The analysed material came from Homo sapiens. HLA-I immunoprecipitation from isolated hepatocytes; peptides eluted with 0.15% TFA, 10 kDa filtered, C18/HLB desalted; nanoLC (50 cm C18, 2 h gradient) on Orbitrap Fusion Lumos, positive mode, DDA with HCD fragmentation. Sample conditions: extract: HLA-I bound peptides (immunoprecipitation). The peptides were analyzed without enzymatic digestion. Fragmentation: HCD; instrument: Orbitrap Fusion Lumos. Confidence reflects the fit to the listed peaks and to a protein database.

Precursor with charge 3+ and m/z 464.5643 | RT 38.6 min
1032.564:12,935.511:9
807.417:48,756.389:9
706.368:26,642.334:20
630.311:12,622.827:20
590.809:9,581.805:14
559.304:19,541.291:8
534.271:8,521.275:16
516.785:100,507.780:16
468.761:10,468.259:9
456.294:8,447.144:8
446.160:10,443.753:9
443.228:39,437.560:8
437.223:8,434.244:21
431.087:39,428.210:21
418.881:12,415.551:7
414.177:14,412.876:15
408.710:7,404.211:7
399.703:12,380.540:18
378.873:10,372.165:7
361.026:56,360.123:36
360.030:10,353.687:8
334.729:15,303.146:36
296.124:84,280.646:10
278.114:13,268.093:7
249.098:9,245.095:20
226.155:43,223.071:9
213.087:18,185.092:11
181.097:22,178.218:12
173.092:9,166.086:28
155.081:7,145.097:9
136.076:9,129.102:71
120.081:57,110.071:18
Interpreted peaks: 166.09 = y1, 303.15 = y2, 559.30 = y4, 706.37 = y5, 353.69 = y5^2, 807.42 = y6, 404.21 = y6^2, 935.51 = y7, 468.26 = y7^2, 1032.56 = y8, 516.79 = y8^2, 622.83 = y10^2, 415.55 = y10^3, 245.10 = b2, 360.12 = b3, 414.18 = y3-NH3, 541.29 = y4-H2O, 507.78 = y8-H2O^2, 181.10 = b2-CH4SO, 296.12 = b3-CH4SO, 521.28 = b5-CH4SO, 110.07 = imm(H), 120.08 = imm(F), 468.76 = y7^2 13C
Best hit: M[Oxidation]PDPKTFKQHF
Conf.: 0.99
Mods: oxidation on M1 | Error: +0.5 ppm | Backbone bonds with an ion: 9 of 10 | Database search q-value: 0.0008 | Source protein: Zinc finger protein 706 (ZNF706, Q9Y5V0) | Residues: 48-58